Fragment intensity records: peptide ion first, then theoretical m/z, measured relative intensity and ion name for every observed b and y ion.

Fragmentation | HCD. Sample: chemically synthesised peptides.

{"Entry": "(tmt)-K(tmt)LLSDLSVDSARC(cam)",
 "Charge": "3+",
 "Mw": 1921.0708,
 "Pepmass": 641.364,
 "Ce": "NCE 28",
 "masses": [179.0485, 294.2177, 335.1496, 350.7597, 406.1867, 407.3018, 450.8178, 493.2188, 508.3312, 564.8733, 608.2457, 608.3893, 657.9235, 707.3141, 715.4370, 758.9530, 794.3461, 794.4716, 907.4302, 1109.4891],
 "heights": [146, 107, 27, 173, 27, 400, 107, 666, 999, 253, 133, 253, 80, 53, 480, 40, 160, 27, 200, 53],
 "assignment": ["y1+", "b1++", "y2+", "b2++", "y3+", "b3++", "b4++", "y4+", "b5++", "b6++", "y5+", "b7++", "b8++", "y6+", "b9++", "b10++", "y7+", "b11++", "y8+", "y10+"]}

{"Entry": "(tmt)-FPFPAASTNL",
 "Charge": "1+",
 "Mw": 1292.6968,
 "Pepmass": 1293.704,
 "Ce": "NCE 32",
 "masses": [246.1448, 347.1925, 377.2386, 434.2245, 474.2914, 505.2617, 621.3598, 673.3515, 718.4125, 789.4497, 820.4199, 860.4868, 917.4727, 947.5188, 1048.5665, 1162.6094],
 "heights": [20, 10, 999, 20, 220, 20, 799, 480, 30, 300, 50, 230, 250, 120, 60, 80],
 "assignment": ["y2+", "y3+", "b1+", "y4+", "b2+", "y5+", "b3+", "y7+", "b4+", "b5+", "y8+", "b6+", "y9+", "b7+", "b8+", "b9+"]}

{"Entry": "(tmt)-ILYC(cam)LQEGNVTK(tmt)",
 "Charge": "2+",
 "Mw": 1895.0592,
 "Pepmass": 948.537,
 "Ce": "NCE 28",
 "masses": [343.2543, 376.2757, 456.3383, 477.3234, 576.3918, 619.4017, 690.4348, 747.4562, 779.4323, 876.4988, 892.5164, 1004.5574, 1020.5750, 1117.6415, 1149.6176, 1206.6390, 1277.6721, 1320.6819, 1419.7504, 1440.7355, 1520.7980, 1553.8195],
 "heights": [999, 579, 869, 569, 270, 500, 130, 649, 509, 460, 350, 380, 420, 320, 340, 120, 440, 270, 180, 519, 120, 490],
 "assignment": ["b1+", "y1+", "b2+", "y2+", "y3+", "b3+", "y4+", "y5+", "b4+", "y6+", "b5+", "y7+", "b6+", "y8+", "b7+", "b8+", "y9+", "b9+", "b10+", "y10+", "b11+", "y11+"]}

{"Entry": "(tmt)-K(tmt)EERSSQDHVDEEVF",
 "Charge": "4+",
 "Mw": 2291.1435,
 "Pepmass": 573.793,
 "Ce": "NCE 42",
 "masses": [166.0863, 265.1547, 358.7390, 423.2603, 435.2505, 473.5928, 519.2792, 552.3019, 587.4281, 590.6443, 633.6584, 652.3721, 709.8856, 716.4707, 778.4151, 885.4628],
 "heights": [180, 20, 30, 10, 20, 999, 300, 40, 20, 330, 60, 20, 330, 20, 100, 20],
 "assignment": ["y1+", "y2+", "b2++", "b3++", "b7+++", "b8+++", "b9+++", "b10+++", "b1+", "b11+++", "b12+++", "b7++", "b8++", "b2+", "b9++", "b11++"]}